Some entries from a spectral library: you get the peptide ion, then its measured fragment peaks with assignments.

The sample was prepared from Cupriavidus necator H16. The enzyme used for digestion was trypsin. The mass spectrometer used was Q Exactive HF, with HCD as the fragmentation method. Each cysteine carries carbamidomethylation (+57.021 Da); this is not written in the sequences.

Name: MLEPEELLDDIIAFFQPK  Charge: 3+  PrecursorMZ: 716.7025
(149.023 0.321)
(157.134 0.041) = internal IA-CO
(172.116 0.031)
(177.112 0.094)
(185.129 0.046) = internal IA
(191.118 0.036) = internal AF-CO
(193.050 0.385)
(201.124 0.042) = internal LD-CO
(205.050 0.128)
(217.137 0.213) = a(2)+
(219.113 0.040) = internal AF
(223.060 0.337)
(226.155 0.046) = y(2)-H2O+
(227.103 0.058) = internal EP
(227.175 0.029) = internal LL
(229.118 0.044) = internal LD
(237.076 0.122)
(243.134 0.040) = internal LE
(244.166 0.400) = y(2)+
(245.132 0.141) = b(2)+
(249.076 0.069)
(267.086 1.000)
(276.134 0.080) = internal FQ
(295.144 0.034) = internal FF
(311.112 0.037)
(344.145 0.062) = internal LDD
(353.066 0.042)
(354.214 0.077) = y(3)-H2O+
(355.197 0.122) = y(3)-NH3+
(356.145 0.138) = internal EPE
(366.181 0.042) = internal AFF
(372.224 0.078) = y(3)+
(374.174 0.101) = b(3)+
(388.187 0.062)
(397.092 0.134)
(415.103 0.054)
(423.202 0.032) = internal FFQ
(457.229 0.055) = internal LLDD
(459.130 0.055)
(459.223 0.033)
(469.230 0.106) = internal LEPE
(494.239 0.034) = internal AFFQ
(519.293 0.162) = y(4)+
(580.262 0.037)
(582.313 0.050) = internal PEELL
(600.268 0.046) = b(5)+
(666.362 0.360) = y(5)+
(697.341 0.075) = internal PEELLD
(713.355 0.030)
(729.312 0.131) = b(6)+
(737.398 0.605) = y(6)+
(794.356 0.036)
(812.367 0.260)
(842.397 0.213) = b(7)+
(850.483 0.356) = y(7)+
(925.456 0.051)
(941.411 0.042)
(955.480 0.081) = b(8)+
(1054.495 0.041)
(1070.503 0.029) = b(9)+
(1185.534 0.248) = b(10)+
(1193.619 0.053) = y(10)+
(1298.621 0.083) = b(11)+
(1306.704 0.028) = y(11)+
Confidence: highly likely

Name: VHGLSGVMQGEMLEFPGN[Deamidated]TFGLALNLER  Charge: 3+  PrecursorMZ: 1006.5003
(209.457 0.050)
(217.137 0.032) = internal ML-CO
(237.134 0.040) = b(2)+
(243.134 0.059) = internal LE
(245.131 0.032) = internal ML
(260.106 0.038) = internal MQ
(270.108 0.073) = internal PGN[Deamidated]
(294.156 0.020) = b(3)+
(304.196 0.022)
(315.129 0.024) = internal QGE
(318.112 0.026) = internal GEM
(353.145 0.040)
(371.155 0.069) = internal PGN[Deamidated]T
(374.173 0.049) = internal EML
(390.202 0.022) = internal LEF
(417.177 0.022) = internal FPGN[Deamidated]
(417.246 0.035) = y(3)+
(446.170 0.028) = internal MQGE
(455.236 0.022) = b(9)++
(483.744 0.032) = b(10)++
(494.271 0.025) = b(5)+
(500.213 0.024)
(518.226 0.032) = internal PGN[Deamidated]TF
(531.289 0.083) = y(4)+
(534.268 0.032)
(548.266 0.147) = b(11)++
(551.293 0.039) = b(6)+
(613.786 0.079) = b(12)++
(622.367 0.027) = a(7)+
(644.373 0.092) = y(5)+
(650.362 0.143) = b(7)+
(656.334 0.027)
(670.330 0.058) = b(13)++
(692.864 0.054) = y(13)-H2O++
(701.870 0.532) = y(13)++
(715.409 0.185) = y(6)+
(734.849 0.035) = b(14)++
(775.404 0.168) = y(14)++
(781.402 0.114) = b(8)+
(828.492 0.051) = y(7)+
(885.515 0.215) = y(8)+
(909.460 0.143) = b(9)+
(966.487 0.037) = b(10)+
(1032.584 0.221) = y(9)+
(1095.525 0.248) = b(11)+
(1133.631 0.215) = y(10)+
(1198.576 0.021) = a(12)+
(1226.566 0.200) = b(12)+
(1248.659 0.186) = y(11)+
(1305.679 0.195) = y(12)+
(1339.649 0.108) = b(13)+
(1384.720 0.048) = y(13)-H2O+
(1385.717 0.059) = y(13)-NH3+
(1401.746 0.035)
(1402.734 1.000) = y(13)+
(1440.696 0.020) = a(14)+
(1450.681 0.022) = b(14)-H2O+
(1468.692 0.283) = b(14)+
(1549.800 0.169) = y(14)+
(1587.762 0.041) = a(15)+
(1598.750 0.025)
(1615.760 0.257) = b(15)+
(1678.846 0.078) = y(15)+
(1791.917 0.022) = y(16)+
Confidence: almost certain

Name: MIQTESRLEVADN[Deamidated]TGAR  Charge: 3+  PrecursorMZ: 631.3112
(136.076 0.016)
(172.116 0.244)
(173.129 0.055)
(175.119 0.060) = y(1)+
(185.092 0.017)
(201.124 0.048)
(217.137 1.000) = a(2)+
(219.133 0.025)
(230.114 0.024) = internal QT
(242.150 0.044) = internal IQ
(245.132 0.180) = b(2)+
(302.171 0.016)
(303.178 0.036) = y(3)+
(373.190 0.072) = b(3)+
(404.225 0.444) = y(4)+
(413.706 0.019)
(473.247 0.027)
(501.240 0.023) = y(5)-H2O+
(519.253 0.218) = y(5)+
(530.317 0.029)
(537.931 0.017)
(538.265 0.027)
(543.933 0.149)
(634.279 0.119) = y(6)+
(645.327 0.171) = y(12)++
(647.354 0.018)
(705.316 0.133) = y(7)+
(709.848 0.146) = y(13)++
(716.356 0.026)
(722.351 0.025)
(745.420 0.019)
(746.425 0.033)
(751.365 0.028) = y(14)-H2O++
(759.882 0.031)
(760.372 0.635) = y(14)++
(804.384 0.075) = y(8)+
(806.394 0.034)
(806.884 0.047)
(815.395 0.226) = y(15)-H2O++
(815.891 0.378) = y(15)-NH3++
(823.907 0.042)
(824.401 0.950) = y(15)++
(827.390 0.045)
(844.408 0.032)
(859.507 0.040)
(863.428 0.025)
(871.938 0.019) = y(16)-H2O++
(874.374 0.016)
(880.943 0.147) = y(16)++
(886.428 0.025)
(905.432 0.037)
(926.456 0.031)
(933.428 0.028) = y(9)+
(943.483 0.019)
(1001.491 0.028)
(1046.515 0.024) = y(10)+
(1059.627 0.030)
(1088.540 0.042) = b(9)+
(1111.538 0.023)
(1116.519 0.056)
(1129.548 0.065)
(1226.567 0.025)
(1227.551 0.036)
(1244.575 0.106)
Confidence: almost certain

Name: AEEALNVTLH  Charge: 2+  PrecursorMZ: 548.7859
(84.045 0.141) = imm(E-H2O)
(84.081 0.185)
(86.097 0.913) = imm(L/I)
(87.045 0.078)
(87.056 0.054) = imm(N)
(88.040 0.051)
(89.060 0.072)
(101.071 0.114)
(102.055 0.323) = imm(E)
(110.072 0.396) = imm(H)
(120.081 0.308)
(127.087 0.052)
(129.102 0.228)
(130.086 0.107)
(133.086 0.061)
(136.076 0.403)
(143.118 0.109)
(145.097 0.116)
(147.113 0.161)
(155.082 0.216)
(156.077 0.543) = y(1)+
(157.134 0.076) = internal AL-CO
(159.092 0.059)
(171.113 0.100)
(173.092 1.000) = a(2)+
(173.129 0.103) = internal VT-CO
(175.119 0.134)
(183.077 0.045) = b(2)-H2O+
(183.113 0.043) = internal VT-H2O
(185.129 0.040) = internal AL
(187.144 0.047) = internal TL-CO
(197.128 0.042) = internal TL-H2O
(201.087 0.938) = b(2)+
(201.124 0.100) = internal VT
(211.469 0.065)
(214.119 0.081) = internal NV
(215.139 0.052) = internal TL
(221.129 0.087)
(226.155 0.046)
(228.134 0.069) = internal LN
(229.119 0.040)
(235.144 0.124)
(249.123 0.073)
(259.093 0.049) = internal EE
(269.161 0.220) = y(2)+
(297.155 0.060)
(299.171 0.039) = internal ALN
(312.119 0.065) = b(3)-H2O+
(319.111 0.042)
(330.129 0.246) = b(3)+
(333.192 0.039)
(370.209 0.255) = y(3)+
(401.166 0.115) = b(4)+
(410.240 0.096)
(469.277 0.135) = y(4)+
(504.280 0.058)
(566.294 0.060) = y(5)-NH3+
(583.321 0.308) = y(5)+
(610.318 0.043)
(618.329 0.078)
(696.404 0.188) = y(6)+
(767.440 0.182) = y(7)+
(878.472 0.045) = y(8)-H2O+
(896.482 0.172) = y(8)+
Confidence: almost certain

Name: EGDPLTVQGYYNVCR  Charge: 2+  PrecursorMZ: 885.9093
(136.076 0.019) = imm(Y)
(169.097 0.053)
(173.129 0.032) = internal TV-CO
(175.119 0.074) = y(1)+
(183.149 0.196) = internal PL-CO
(201.124 0.033) = internal TV
(211.144 0.159) = internal PL
(213.087 0.026) = internal DP
(215.139 0.021) = internal LT
(231.097 0.024)
(282.181 0.026)
(284.088 0.089) = b(3)-H2O+
(294.181 0.209) = internal PLT-H2O
(302.098 0.090) = b(3)+
(312.192 0.183) = internal PLT
(318.123 0.023) = y(2)-NH3+
(326.171 0.021) = internal DPL
(335.149 0.113) = y(2)+
(351.202 0.040)
(353.146 0.025)
(365.254 0.027)
(370.161 0.072)
(381.140 0.153) = b(4)-H2O+
(383.266 0.028)
(388.256 0.020)
(393.250 0.081)
(399.151 0.049) = b(4)+
(403.146 0.031)
(409.208 0.032)
(411.261 0.059) = internal PLTV
(422.240 0.054)
(434.218 0.048) = y(3)+
(440.250 0.025)
(466.230 0.075)
(484.239 0.055) = a(5)+
(494.224 0.069) = b(5)-H2O+
(512.235 0.118) = b(5)+
(539.319 0.046) = internal PLTVQ
(548.261 0.119) = y(4)+
(577.261 0.146)
(595.272 0.153) = b(6)-H2O+
(613.283 0.153) = b(6)+
(676.329 0.046)
(694.342 0.139) = b(7)-H2O+
(711.324 0.172) = y(5)+
(712.351 0.146) = b(7)+
(726.359 0.098) = y(12)-H2O++
(726.859 0.099) = y(12)-H2O++ 13C
(735.364 0.181) = y(12)++
(822.396 0.020) = b(8)-H2O+
(840.409 0.048) = b(8)+
(874.387 0.115) = y(6)+
(931.409 0.724) = y(7)+
(1041.455 0.043)
(1042.445 0.151) = y(8)-NH3+
(1059.468 1.000) = y(8)+
(1117.511 0.034)
(1158.536 0.561) = y(9)+
(1218.561 0.040)
(1241.575 0.019) = y(10)-H2O+
(1242.560 0.044) = y(10)-NH3+
(1259.584 0.607) = y(10)+
(1372.668 0.089) = y(11)+
(1469.723 0.061) = y(12)+
Confidence: almost certain